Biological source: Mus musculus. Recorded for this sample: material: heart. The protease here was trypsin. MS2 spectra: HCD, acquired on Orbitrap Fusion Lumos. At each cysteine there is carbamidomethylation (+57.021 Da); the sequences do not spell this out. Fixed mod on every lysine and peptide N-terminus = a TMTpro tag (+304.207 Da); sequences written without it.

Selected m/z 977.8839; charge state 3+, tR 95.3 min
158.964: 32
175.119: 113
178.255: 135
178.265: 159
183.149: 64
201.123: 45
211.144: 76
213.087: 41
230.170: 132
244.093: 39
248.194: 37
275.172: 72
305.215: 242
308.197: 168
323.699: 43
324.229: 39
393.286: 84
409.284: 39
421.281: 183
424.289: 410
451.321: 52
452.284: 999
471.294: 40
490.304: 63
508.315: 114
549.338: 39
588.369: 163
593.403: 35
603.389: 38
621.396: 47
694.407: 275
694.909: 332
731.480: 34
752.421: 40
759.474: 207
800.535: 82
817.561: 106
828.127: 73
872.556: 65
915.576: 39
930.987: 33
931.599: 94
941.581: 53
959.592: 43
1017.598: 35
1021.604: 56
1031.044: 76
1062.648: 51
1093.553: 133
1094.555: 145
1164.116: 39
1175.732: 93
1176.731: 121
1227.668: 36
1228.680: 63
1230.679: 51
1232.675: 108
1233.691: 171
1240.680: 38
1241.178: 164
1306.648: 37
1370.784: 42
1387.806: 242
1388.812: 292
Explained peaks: 175.119 y1; 183.149 PL-CO internal; 201.123 IS internal; 211.144 PL internal; 213.087 DP internal; 244.093 NE internal; 305.215 whole tag; 308.197 PPL internal; 324.229 PLI internal; 409.284 y4(2+); 421.281 PPLI internal; 424.289 a1; 452.284 b1; 508.315 PPLIS internal; 549.338 b2; 588.369 y7(2+); 621.396 PPLISI internal; 694.407 y9(2+); 694.909 y9(2+)+i; 731.480 a4; 759.474 b4; 800.535 y4-NH3; 817.561 y4; 872.556 b5; 931.599 y5; 941.581 b6-H2O; 959.592 b6; 1062.648 y6; 1175.732 y7; 1176.731 y7+i; 1240.680 y19(2+); 1370.784 y9-NH3; 1387.806 y9; 1388.812 y9+i
What it could be:
  FPPLISINENDPDLMNPIKR (0.99)
Modified residues: only the fixed ones
Chemical formula: C120[13C]14H217N29[15N]4O37S
Monoisotopic mass: 2930.6185 Da
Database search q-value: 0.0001
Neutral mass: 2930.630 Da